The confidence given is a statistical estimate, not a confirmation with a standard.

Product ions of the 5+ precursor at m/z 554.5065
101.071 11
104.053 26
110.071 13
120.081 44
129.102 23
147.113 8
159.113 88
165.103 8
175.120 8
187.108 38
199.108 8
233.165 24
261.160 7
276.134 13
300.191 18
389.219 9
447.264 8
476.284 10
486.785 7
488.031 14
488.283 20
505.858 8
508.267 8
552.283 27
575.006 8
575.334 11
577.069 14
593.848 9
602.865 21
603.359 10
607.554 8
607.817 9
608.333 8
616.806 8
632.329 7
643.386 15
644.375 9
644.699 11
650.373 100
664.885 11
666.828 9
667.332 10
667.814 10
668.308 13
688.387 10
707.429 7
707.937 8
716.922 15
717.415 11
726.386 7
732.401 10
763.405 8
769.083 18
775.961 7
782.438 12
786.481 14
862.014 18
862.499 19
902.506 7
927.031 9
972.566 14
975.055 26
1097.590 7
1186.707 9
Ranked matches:
1. SVLFQMNPETAHKVTLWGLRLAEK, probability 99%
Mods: none | Calculated mass: 2767.4843 Da | Mass error: +4.2 ppm | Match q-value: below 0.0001 | Protein's organism: Akkermansia muciniphila | Residues whose order the peaks leave open: S1-V2, P8-E9, T10-A11, T15-L16, G18-E23
Ions assigned:
- 101.071: immonium Q
- 104.053: immonium M
- 110.071: immonium H
- 120.081: immonium F
- 129.102: y1-H2O
- 147.113: y1
- 159.113: a2
- 187.108: b2
- 233.165: int. LF-CO
- 261.160: int. LF
- 276.134: int. FQ
- 300.191: b3
- 389.219: int. LFQ
- 447.264: b4
- 486.785: y8++
- 575.006: y15+++
- 593.848: y10++
- 643.386: y11++
- 650.373: y17+++
- 688.387: y18+++
- 707.429: y12++
- 707.937: y12++ isotope
- 775.961: y13++
- 786.481: y7
- 862.014: y15++
- 972.566: y8
- 975.055: y17++
- 1097.590: y19++
- 1186.707: y10

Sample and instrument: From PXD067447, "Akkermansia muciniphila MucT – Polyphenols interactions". The sample analysed here came from Akkermansia muciniphila ATCC BAA-835. Recorded for this sample: strain: MucT (ATCC BAA-835); material: cells; medium: basal medium; treatment: vehicle control; time: 21 h. Protein cleavage by trypsin. Spectra from Orbitrap Exploris 480, fragmentation method HCD.